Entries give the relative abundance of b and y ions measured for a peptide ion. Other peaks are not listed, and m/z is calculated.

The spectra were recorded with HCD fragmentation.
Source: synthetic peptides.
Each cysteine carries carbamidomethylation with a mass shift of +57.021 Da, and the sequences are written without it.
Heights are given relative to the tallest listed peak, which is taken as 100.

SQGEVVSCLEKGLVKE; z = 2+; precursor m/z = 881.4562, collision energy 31
mz:148.060 ab:15 (y1),
mz:216.098 ab:66 (b2),
mz:273.119 ab:29 (b3),
mz:276.155 ab:81 (y2),
mz:375.224 ab:21 (y3),
mz:402.162 ab:56 (b4),
mz:488.308 ab:4 (y4),
mz:501.230 ab:36 (b5),
mz:545.329 ab:19 (y5),
mz:581.810 ab:4 (y10²⁺),
mz:600.299 ab:14 (b6),
mz:631.345 ab:8 (y11²⁺),
mz:637.806 ab:6 (b12²⁺),
mz:673.424 ab:24 (y6),
mz:680.879 ab:14 (y12²⁺),
mz:745.400 ab:10 (y13²⁺),
mz:773.911 ab:37 (y14²⁺),
mz:802.467 ab:15 (y7),
mz:807.930 ab:7 (b15²⁺),
mz:915.551 ab:15 (y8),
mz:960.445 ab:8 (b9),
mz:1075.582 ab:22 (y9),
mz:1162.614 ab:100 (y10),
mz:1261.682 ab:70 (y11),
mz:1274.604 ab:6 (b12),
mz:1360.750 ab:33 (y12),
mz:1387.689 ab:18 (b13),
mz:1486.757 ab:22 (b14),
mz:1546.815 ab:24 (y14)

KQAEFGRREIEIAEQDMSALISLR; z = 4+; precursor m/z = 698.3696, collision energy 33
mz:175.119 ab:26 (y1),
mz:288.203 ab:9 (y2),
mz:375.235 ab:30 (y3),
mz:486.600 ab:4 (b12³⁺),
mz:488.319 ab:58 (y4),
mz:553.293 ab:6 (b14³⁺),
mz:595.980 ab:5 (b15³⁺),
mz:601.403 ab:44 (y5),
mz:608.333 ab:6 (b10²⁺),
mz:634.322 ab:37 (b16³⁺),
mz:672.440 ab:35 (y6),
mz:678.002 ab:4 (b17³⁺),
mz:707.013 ab:6 (b18³⁺),
mz:729.397 ab:4 (b12²⁺),
mz:759.472 ab:64 (y7),
mz:764.915 ab:16 (b13²⁺),
mz:829.436 ab:37 (b14²⁺),
mz:890.513 ab:13 (y8),
mz:893.466 ab:11 (b15²⁺),
mz:950.979 ab:100 (b16²⁺),
mz:1005.540 ab:7 (y9),
mz:1016.499 ab:8 (b17²⁺),
mz:1060.016 ab:6 (b18²⁺),
mz:1095.534 ab:10 (b19²⁺)

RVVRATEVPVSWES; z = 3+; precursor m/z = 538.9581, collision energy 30
mz:106.050 ab:10 (y1),
mz:235.092 ab:5 (y2),
mz:406.741 ab:5 (b7²⁺),
mz:421.172 ab:1 (y3),
mz:456.275 ab:19 (b8²⁺),
mz:504.801 ab:5 (b9²⁺),
mz:554.335 ab:50 (b10²⁺),
mz:597.851 ab:100 (b11²⁺),
mz:690.891 ab:84 (b12²⁺),
mz:755.412 ab:19 (b13²⁺)

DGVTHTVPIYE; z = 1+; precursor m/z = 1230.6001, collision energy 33
mz:272.124 ab:5 (b3),
mz:311.124 ab:13 (y2),
mz:373.172 ab:8 (b4),
mz:510.231 ab:46 (b5),
mz:521.261 ab:17 (y4),
mz:611.278 ab:100 (b6),
mz:620.329 ab:7 (y5),
mz:710.347 ab:36 (b7),
mz:807.400 ab:4 (b8),
mz:858.436 ab:3 (y7),
mz:920.484 ab:5 (b9),
mz:1083.547 ab:2 (b10),
mz:1115.573 ab:2 (y10)

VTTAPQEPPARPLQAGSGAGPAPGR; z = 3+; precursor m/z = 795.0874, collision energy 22
mz:201.123 ab:7 (b2),
mz:302.171 ab:5 (b3),
mz:373.208 ab:15 (b4),
mz:497.283 ab:1 (y5),
mz:574.807 ab:3 (b11²⁺),
mz:598.320 ab:2 (b6),
mz:625.342 ab:1 (y7),
mz:682.363 ab:2 (y8),
mz:696.379 ab:2 (y15²⁺),
mz:727.362 ab:13 (b7),
mz:780.424 ab:5 (y17²⁺),
mz:807.934 ab:9 (b16²⁺),
mz:826.417 ab:2 (y10),
mz:828.950 ab:73 (y18²⁺),
mz:851.450 ab:2 (b17²⁺),
mz:893.471 ab:11 (y19²⁺),
mz:957.501 ab:6 (y20²⁺),
mz:1006.027 ab:100 (y21²⁺),
mz:1041.546 ab:6 (y22²⁺),
mz:1092.069 ab:9 (y23²⁺),
mz:1235.649 ab:2 (y14)

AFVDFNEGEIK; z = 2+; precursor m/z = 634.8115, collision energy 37
mz:147.113 ab:16 (y1),
mz:219.113 ab:100 (b2),
mz:260.197 ab:26 (y2),
mz:318.181 ab:4 (b3),
mz:389.239 ab:5 (y3),
mz:433.208 ab:2 (b4),
mz:446.261 ab:39 (y4),
mz:575.304 ab:20 (y5),
mz:689.346 ab:23 (y6),
mz:823.362 ab:1 (b7),
mz:836.415 ab:35 (y7),
mz:951.442 ab:59 (y8),
mz:1050.510 ab:32 (y9),
mz:1197.579 ab:1 (y10)

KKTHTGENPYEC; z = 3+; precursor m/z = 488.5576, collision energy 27
mz:129.102 ab:23 (b2²⁺),
mz:179.048 ab:100 (y1),
mz:308.091 ab:10 (y2),
mz:448.733 ab:22 (b8²⁺),
mz:497.259 ab:18 (b9²⁺),
mz:578.791 ab:39 (b10²⁺),
mz:643.312 ab:71 (b11²⁺),
mz:896.458 ab:5 (b8)

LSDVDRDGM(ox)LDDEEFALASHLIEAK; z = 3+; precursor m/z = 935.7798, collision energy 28
mz:147.113 ab:33 (y1),
mz:201.123 ab:9 (b2),
mz:218.150 ab:48 (y2),
mz:347.193 ab:28 (y3),
mz:460.277 ab:18 (y4),
mz:526.809 ab:12 (y10²⁺),
mz:573.361 ab:12 (y5),
mz:600.343 ab:12 (y11²⁺),
mz:710.420 ab:32 (y6),
mz:797.452 ab:57 (y7),
mz:801.374 ab:34 (b7),
mz:803.831 ab:44 (b14²⁺),
mz:868.489 ab:100 (y8),
mz:981.573 ab:44 (y9),
mz:1052.610 ab:47 (y10),
mz:1116.989 ab:12 (b20²⁺),
mz:1118.515 ab:11 (b10),
mz:1199.678 ab:41 (y11)

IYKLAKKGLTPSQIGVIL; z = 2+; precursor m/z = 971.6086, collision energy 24
mz:245.186 ab:3 (y2),
mz:277.155 ab:2 (b2),
mz:405.250 ab:3 (b3),
mz:514.360 ab:3 (y5),
mz:518.334 ab:6 (b4),
mz:589.371 ab:5 (b5),
mz:714.932 ab:8 (b13²⁺),
mz:717.466 ab:4 (b6),
mz:771.474 ab:21 (b14²⁺),
mz:799.985 ab:21 (b15²⁺),
mz:826.503 ab:14 (y8),
mz:833.535 ab:4 (y16²⁺),
mz:845.561 ab:6 (b7),
mz:849.519 ab:100 (b16²⁺),
mz:906.061 ab:88 (b17²⁺),
mz:915.067 ab:4 (y17²⁺),
mz:927.551 ab:7 (y9),
mz:1015.666 ab:10 (b9),
mz:1097.656 ab:2 (y11),
mz:1116.714 ab:18 (b10),
mz:1225.751 ab:3 (y12),
mz:1353.846 ab:2 (y13),
mz:1424.884 ab:5 (y14),
mz:1428.857 ab:3 (b13),
mz:1537.968 ab:3 (y15),
mz:1541.941 ab:2 (b14)

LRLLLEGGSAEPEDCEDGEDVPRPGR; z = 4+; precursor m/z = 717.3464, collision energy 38
mz:175.119 ab:44 (y1),
mz:270.192 ab:11 (b2),
mz:291.677 ab:9 (y5²⁺),
mz:329.193 ab:34 (y3),
mz:341.211 ab:72 (y6²⁺),
mz:383.277 ab:3 (b3),
mz:398.725 ab:12 (y7²⁺),
mz:491.757 ab:100 (y9²⁺),
mz:496.361 ab:19 (b4),
mz:549.270 ab:30 (y10²⁺),
mz:576.581 ab:17 (y15³⁺),
mz:582.347 ab:21 (y5),
mz:609.445 ab:22 (b5),
mz:613.792 ab:15 (y11²⁺),
mz:681.415 ab:36 (y6),
mz:693.807 ab:54 (y12²⁺),
mz:738.487 ab:34 (b6),
mz:751.320 ab:32 (y13²⁺),
mz:795.509 ab:6 (b7),
mz:796.442 ab:6 (y7),
mz:852.530 ab:22 (b8),
mz:864.368 ab:51 (y15²⁺),
mz:939.562 ab:22 (b9),
mz:1010.599 ab:25 (b10),
mz:1097.533 ab:4 (y10),
mz:1139.642 ab:33 (b11)